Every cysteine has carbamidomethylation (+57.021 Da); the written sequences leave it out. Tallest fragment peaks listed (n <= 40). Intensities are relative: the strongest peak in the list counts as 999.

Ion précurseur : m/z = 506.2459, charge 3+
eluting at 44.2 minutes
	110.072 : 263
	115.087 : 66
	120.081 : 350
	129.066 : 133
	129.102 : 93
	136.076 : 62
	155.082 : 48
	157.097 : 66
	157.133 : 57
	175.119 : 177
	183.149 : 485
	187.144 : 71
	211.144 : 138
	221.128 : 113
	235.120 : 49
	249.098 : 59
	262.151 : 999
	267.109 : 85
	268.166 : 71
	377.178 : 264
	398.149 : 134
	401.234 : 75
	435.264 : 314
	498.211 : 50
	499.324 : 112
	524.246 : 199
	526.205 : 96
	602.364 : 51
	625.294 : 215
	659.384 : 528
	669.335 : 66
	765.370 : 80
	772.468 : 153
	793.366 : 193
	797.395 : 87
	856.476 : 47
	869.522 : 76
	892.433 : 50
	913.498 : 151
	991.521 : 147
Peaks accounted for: y1 +R at 175.12, y2 +S at 262.15, y3 +N(+0.98) at 377.18, y4 +F at 524.25, y5 +T at 625.29, y9 at 991.52, b2 +GA at 129.07, b5 +MEH at 526.21, b8 +PGL at 793.37, b9 +V at 892.43, a5 at 498.21, a8 at 765.37, PG internal at 155.08, HP internal at 235.12, EH-H2O internal at 249.10, EH internal at 267.11, PGL internal at 268.17, MEH internal at 398.15, H immonium at 110.07, F immonium at 120.08
Peptide: GAMEHPGLVTFN(+0.98)SR
Reliability: 99%
Modifications: deamidation on N12 | Molecular formula: C65H101N19O21S | Calculated mass: 1515.7140 Da | Intensity explained: 57% | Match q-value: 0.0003 | Species: Myxococcus xanthus | Residues whose order the peaks leave open: G1-A2, M3-H5, P6-L8

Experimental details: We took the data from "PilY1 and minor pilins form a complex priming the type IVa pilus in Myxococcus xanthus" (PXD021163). The sample analysed here came from Myxococcus xanthus DK 1622. Sample details: strain: DK1622 derivative. Proteolysis was carried out with trypsin. Acquisition instrument: Q Exactive.